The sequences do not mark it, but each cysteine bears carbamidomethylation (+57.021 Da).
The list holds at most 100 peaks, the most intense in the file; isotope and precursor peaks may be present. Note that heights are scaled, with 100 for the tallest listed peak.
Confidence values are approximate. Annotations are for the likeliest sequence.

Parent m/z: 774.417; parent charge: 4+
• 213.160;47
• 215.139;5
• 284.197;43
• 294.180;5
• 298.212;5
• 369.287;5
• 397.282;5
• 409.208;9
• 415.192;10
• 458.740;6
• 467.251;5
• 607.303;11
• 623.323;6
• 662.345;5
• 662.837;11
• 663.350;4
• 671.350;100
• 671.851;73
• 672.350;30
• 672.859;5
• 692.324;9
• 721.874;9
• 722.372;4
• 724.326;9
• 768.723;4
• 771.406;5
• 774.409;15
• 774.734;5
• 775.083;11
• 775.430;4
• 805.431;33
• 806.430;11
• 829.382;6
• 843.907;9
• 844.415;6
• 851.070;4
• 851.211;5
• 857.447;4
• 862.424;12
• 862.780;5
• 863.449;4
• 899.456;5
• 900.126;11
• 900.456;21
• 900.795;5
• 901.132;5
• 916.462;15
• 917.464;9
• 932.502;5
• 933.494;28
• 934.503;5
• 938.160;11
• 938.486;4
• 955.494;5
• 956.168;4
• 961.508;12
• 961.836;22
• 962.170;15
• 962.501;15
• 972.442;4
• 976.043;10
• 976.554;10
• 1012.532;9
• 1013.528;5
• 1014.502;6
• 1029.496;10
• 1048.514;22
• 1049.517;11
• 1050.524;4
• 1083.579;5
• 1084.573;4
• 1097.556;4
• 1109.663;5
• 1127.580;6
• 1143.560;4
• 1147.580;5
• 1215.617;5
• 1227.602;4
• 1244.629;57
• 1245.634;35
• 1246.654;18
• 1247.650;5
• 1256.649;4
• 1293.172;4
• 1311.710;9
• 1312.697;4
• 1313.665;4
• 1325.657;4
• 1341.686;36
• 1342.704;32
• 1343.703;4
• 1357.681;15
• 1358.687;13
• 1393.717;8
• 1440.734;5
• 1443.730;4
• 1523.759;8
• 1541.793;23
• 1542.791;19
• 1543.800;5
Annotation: 805.431 is y(7), 933.494 is y(8), 467.251 is y(8)++, 1048.514 is y(9), 1147.580 is y(10), 1244.629 is y(11), 1341.686 is y(12), 671.350 is y(12)++, 721.874 is y(13)++, 843.907 is y(15)++, 900.456 is y(16)++, 862.424 is y(22)+++, 900.126 is y(23)+++, 961.508 is y(25)+++, 213.160 is b(2), 284.197 is b(3), 397.282 is b(4), 1109.663 is b(10), 916.462 is y(8)-NH3, 458.740 is y(8)-NH3++, 1227.602 is y(11)-NH3, 662.345 is y(12)-H2O++, 662.837 is y(12)-NH3++, 369.287 is a(4), 774.409 is parent++++, 215.139 is int(TL), 294.180 is int(PPV), 298.212 is int(ALL), 409.208 is int(PPVD), 671.851 is y(12)++ isotope, 672.350 is y(12)++ 2nd isotope, 722.372 is y(13)++ isotope, 806.430 is y(7) isotope, 844.415 is y(15)++ isotope, 917.464 is y(8)-NH3 isotope, 934.503 is y(8) isotope, 961.836 is y(25)+++ isotope, 962.170 is y(25)+++ 2nd isotope, 962.501 is y(25)+++ 3rd isotope, 1049.517 is y(9) isotope, 1050.524 is y(9) 2nd isotope, 1245.634 is y(11) isotope
Proposed sequence: LVALLNTLDRWIDETPPVDQPSRFGNK [0.99]
Modifications: none; Molecular formula: C139H220N38O42; Monoisotopic mass: 3093.6247 Da; Protein match: Serine/threonine-protein phosphatase 2A activator (PTPA, Q15257); Taxon: Homo sapiens; Observed mass: 3093.639 Da; Residues whose order the peaks leave open: L1-V2, N6-R10, D13-E14, P21-K27

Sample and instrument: Species of origin: Homo sapiens. Sample conditions: strain: U2OS; treatment: hydroxyurea; time: 24 h; extract: His10-SUMO-2 conjugate purification (denaturing). Digestion protease: trypsin. Which fragmentation method? HCD.